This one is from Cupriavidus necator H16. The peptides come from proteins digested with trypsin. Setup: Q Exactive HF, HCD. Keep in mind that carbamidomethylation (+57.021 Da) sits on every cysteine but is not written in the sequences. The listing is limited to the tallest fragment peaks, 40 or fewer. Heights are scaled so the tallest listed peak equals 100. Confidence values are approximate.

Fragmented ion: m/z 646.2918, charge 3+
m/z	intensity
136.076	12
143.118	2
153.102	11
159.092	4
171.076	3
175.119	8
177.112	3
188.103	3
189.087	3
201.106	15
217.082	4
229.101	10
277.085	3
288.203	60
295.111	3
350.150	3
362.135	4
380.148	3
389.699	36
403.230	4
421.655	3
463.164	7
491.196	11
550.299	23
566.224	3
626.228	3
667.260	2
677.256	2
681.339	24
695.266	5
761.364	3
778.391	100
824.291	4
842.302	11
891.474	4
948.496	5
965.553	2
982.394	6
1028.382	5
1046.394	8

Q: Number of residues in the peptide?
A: 15 amino acid residues.

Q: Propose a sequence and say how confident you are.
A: N(+0.98)TYWEM(+15.99)FGLPMFDLR
Reliability: 0.99

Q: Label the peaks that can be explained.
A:
immonium Y	136.076
immonium W	159.092
y1	175.119
a2	189.087
PM-CO internal	201.106
b2	217.082
PM internal	229.101
EM(+15.99) internal	277.085
y2	288.203
M(+15.99)F internal	295.111
YW internal	350.150
b3-H2O	362.135
b3	380.148
y6²⁺	389.699
y3	403.230
WEM(+15.99) internal	463.164
PMFD internal	491.196
y4	550.299
b4	566.224
YWEM(+15.99) internal	626.228
b5-H2O	677.256
y5	681.339
b5	695.266
y6-NH3	761.364
y6	778.391
b6-H2O	824.291
b6	842.302
y7	891.474
y8	948.496
b8-CH4SO	982.394
b8-H2O	1028.382
b8	1046.394

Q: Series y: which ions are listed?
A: y1, y2, y3, y4, y5, y6, y7 and y8.

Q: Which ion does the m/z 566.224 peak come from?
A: m/z 566.224: b4, the first 4 residues (NTYW), charge 1+.

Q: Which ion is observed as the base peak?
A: You are looking at y6 at m/z 778.391, which corresponds to the last 6 residues (PMFDLR), charge 1+.

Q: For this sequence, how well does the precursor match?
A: Theory gives m/z 646.2918; the error is then 0.0 ppm.